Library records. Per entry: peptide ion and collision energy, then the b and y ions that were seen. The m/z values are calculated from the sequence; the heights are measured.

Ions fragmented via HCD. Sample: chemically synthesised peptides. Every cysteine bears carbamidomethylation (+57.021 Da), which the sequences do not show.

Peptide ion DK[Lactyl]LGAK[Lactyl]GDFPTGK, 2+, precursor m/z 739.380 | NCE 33
147.1128[3](y1)  204.1343[13](y2)  305.1819[8](y3)  316.1503[100](b2)  402.2347[84](y4)  429.2344[22](b3)  461.2375[3](y8^2+)  486.2558[7](b4)
496.7560[2](y9^2+)  525.2667[1](y10^2+)  549.3031[39](y5)  557.2930[7](b5)  581.8088[3](y11^2+)  664.3301[6](y6)  681.8668[1](y12^2+)  721.3515[45](y7)
757.4091[3](b6)  814.4305[1](b7)  921.4677[32](y8)  929.4575[1](b8)  992.5048[15](y9)  1049.5262[91](y10)  1076.5259[1](b9)  1162.6102[49](y11)
1173.5786[1](b10)

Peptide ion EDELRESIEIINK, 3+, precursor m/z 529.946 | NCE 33
147.1128[52](y1)  244.1656[8](y4^2+)  245.0768[11](b2)  261.1557[100](y2)  322.1559[9](b5^2+)  374.2398[49](y3)  487.3239[40](y4)  551.3168[19](y9^2+)
607.8588[16](y10^2+)  616.3665[69](y5)  729.4505[11](y6)  729.8936[14](y12^2+)  816.4825[5](y7)  859.3792[12](b7)  972.4633[8](b8)  1101.5059[17](b9)

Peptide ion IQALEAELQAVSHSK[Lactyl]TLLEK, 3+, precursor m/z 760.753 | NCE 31
242.1499[100](b2)  276.1554[10](y2)  313.1870[37](b3)  389.2395[2](y3)  603.3712[2](y5)  626.3508[2](b6)  755.3934[4](b7)  763.4329[6](y13^2+)
827.9542[8](y14^2+)  863.4727[11](y15^2+)  889.9678[10](b16^2+)  890.5193[11](y7)  927.9940[22](y16^2+)  984.5360[10](y17^2+)  1020.0546[34](y18^2+)  1027.5782[22](y8)
1114.6102[14](y9)  1213.6787[19](y10)